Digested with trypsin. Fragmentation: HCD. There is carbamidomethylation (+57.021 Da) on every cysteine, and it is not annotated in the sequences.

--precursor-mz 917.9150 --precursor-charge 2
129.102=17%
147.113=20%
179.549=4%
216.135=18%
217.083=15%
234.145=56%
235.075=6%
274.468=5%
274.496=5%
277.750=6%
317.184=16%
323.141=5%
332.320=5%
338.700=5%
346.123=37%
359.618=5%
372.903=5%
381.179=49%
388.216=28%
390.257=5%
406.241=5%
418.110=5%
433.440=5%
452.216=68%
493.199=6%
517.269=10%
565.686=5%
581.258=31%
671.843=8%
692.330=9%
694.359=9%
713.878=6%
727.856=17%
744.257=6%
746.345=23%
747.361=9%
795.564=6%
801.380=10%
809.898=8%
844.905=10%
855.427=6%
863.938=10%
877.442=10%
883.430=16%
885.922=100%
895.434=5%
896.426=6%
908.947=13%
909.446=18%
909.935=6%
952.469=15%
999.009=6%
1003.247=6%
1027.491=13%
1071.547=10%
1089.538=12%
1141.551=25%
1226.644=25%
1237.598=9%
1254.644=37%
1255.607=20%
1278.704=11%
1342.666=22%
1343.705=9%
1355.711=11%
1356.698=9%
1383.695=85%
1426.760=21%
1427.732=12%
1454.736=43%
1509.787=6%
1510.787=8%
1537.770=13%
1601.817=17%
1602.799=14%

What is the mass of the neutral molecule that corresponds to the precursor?
Neutral mass: 1833.815 Da; formula: (m/z − 1.00728) × 2.

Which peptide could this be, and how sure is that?
TDEFPRHGSNIEAM(+15.99)SK
Chance of being right: 90%
Also possible: none found

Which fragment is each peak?
y_1: 147.11
y_2: 234.15
y_3: 381.18
y_4: 452.22
y_5: 581.26
y_6: 694.36
y_8: 895.43
y_12: 1342.67
y_12++: 671.84
y_14++: 809.90
b_2: 217.08
b_3: 346.12
b_4: 493.20
b_6: 746.35
b_12++: 692.33
y_1-H2O: 129.10
y_2-H2O: 216.14
y_3-CH4SO: 317.18
y_14-NH3++: 801.38
precursor-CH4SO++: 885.92

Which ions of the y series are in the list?
y1, y2, y3, y4, y5, y6, y8, y12 and y14.

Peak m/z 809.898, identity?
The peak at m/z 809.898 belongs to y_14++, i.e. the last 14 residues (EFPRHGSNIEAMSK), charge 2+.